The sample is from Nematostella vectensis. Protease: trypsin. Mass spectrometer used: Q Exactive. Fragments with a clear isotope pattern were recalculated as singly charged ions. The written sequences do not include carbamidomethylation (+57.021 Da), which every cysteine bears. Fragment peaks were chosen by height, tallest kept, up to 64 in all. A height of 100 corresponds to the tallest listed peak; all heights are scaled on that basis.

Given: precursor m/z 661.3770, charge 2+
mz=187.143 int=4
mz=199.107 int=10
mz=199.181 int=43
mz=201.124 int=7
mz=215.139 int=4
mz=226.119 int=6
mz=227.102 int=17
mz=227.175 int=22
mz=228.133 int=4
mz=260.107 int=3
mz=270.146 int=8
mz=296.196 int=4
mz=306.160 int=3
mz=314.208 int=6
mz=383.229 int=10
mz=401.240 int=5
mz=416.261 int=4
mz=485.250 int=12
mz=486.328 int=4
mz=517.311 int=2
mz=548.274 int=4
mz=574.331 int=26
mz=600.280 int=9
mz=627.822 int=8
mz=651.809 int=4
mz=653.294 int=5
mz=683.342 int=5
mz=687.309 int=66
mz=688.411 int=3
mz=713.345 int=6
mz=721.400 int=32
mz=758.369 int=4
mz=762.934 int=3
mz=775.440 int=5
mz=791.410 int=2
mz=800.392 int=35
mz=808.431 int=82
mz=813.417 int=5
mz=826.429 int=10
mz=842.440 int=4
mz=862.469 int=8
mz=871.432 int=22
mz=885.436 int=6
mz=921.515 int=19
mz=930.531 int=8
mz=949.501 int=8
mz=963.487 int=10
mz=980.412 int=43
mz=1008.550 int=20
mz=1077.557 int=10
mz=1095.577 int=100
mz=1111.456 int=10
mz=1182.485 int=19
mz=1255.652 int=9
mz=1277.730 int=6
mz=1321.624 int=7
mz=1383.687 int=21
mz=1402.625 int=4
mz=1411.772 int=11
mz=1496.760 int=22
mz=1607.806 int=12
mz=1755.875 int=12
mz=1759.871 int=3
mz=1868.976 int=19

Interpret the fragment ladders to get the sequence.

For precursor m/z 661.3770 and charge 2+: neutral mass 1320.739 Da.

Beginning at water plus a proton (19.018), read the y ions from the C-terminus:
y? 416.261: +397.243 = residues not identified by this step
y? 517.311: +101.050 = T
y? 574.331: +57.020 = G
y? 721.400: +147.069 = F
y? 808.431: +87.031 = S
y? 921.515: +113.084 = L/I
y? 1008.550: +87.035 = S
y? 1095.577: +87.027 = S
From the last y ion to the whole peptide (MH+): 226.17 = perhaps L/I + L/I

b ions: N-terminus first, starting mass one proton (1.007):
b2 227.175: +226.168 = perhaps L/I + L/I
b3 314.208: +87.033 = S
b4 401.240: +87.032 = S

Putting the steps together: {226.168}SSLSFGT{397.243}. This is not a full sequence. I and L are not distinguished.

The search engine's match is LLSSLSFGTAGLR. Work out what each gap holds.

- LL: calculated 226.168, observed 226.168
- AGLR: calculated 397.244, observed 397.243
Its calculated mass is 1320.740 Da, and the precursor gives 1320.739.

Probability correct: 0.99
Ion assignments:
199.18,a2
201.12,internal LS
227.18,b2
296.20,b3-H2O
314.21,b3
383.23,b4-H2O
401.24,b4
416.26,y4
517.31,y5
574.33,y6
721.40,y7
791.41,y8-NH3
808.43,y8
921.52,y9
1008.55,y10
1095.58,y11